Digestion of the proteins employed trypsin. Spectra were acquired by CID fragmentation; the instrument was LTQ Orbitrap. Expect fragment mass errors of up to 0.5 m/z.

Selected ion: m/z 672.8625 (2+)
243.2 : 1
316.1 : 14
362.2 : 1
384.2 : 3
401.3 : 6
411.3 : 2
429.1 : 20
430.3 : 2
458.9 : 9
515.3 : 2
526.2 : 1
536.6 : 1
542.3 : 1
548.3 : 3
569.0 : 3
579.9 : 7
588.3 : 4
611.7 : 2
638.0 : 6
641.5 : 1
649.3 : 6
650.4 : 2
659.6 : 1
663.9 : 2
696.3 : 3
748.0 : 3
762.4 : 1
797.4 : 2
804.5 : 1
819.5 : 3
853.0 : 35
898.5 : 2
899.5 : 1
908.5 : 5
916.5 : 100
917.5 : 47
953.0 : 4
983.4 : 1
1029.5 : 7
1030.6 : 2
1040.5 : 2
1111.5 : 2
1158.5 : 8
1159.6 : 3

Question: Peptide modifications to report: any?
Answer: None.

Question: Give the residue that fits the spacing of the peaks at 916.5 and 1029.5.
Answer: It works out to 113.0, which fits leucine or isoleucine (L/I) (residue mass 113.1).

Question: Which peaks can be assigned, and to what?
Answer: y4 362.2; y5 548.3; y6 649.3; y8 819.5; y9 916.5; y9++ 458.9; y10 1029.5; y10++ 515.3; y11 1158.5; y11++ 579.9; b3 316.1; b4 429.1; b5 526.2; b7 696.3; b8 797.4; b10 1040.5; b11 1111.5; b4-H2O 411.3; b4 13C 430.3; y6 13C 650.4; y9 13C 917.5; y10 13C 1030.6; y11 13C 1159.6

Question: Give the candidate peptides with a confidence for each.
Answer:
#1 SVEIPGLTWGASK, probability 99%

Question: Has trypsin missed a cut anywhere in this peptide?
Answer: None.

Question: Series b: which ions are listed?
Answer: b3, b4, b5, b7, b8, b10 and b11.

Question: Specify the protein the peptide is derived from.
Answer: Translation elongation factor EF1B beta/delta subunit guanine nucleotide exchange domain-containing protein (KIW84_020638, A0A9D4Y628, Pisum sativum), residues 160 to 172.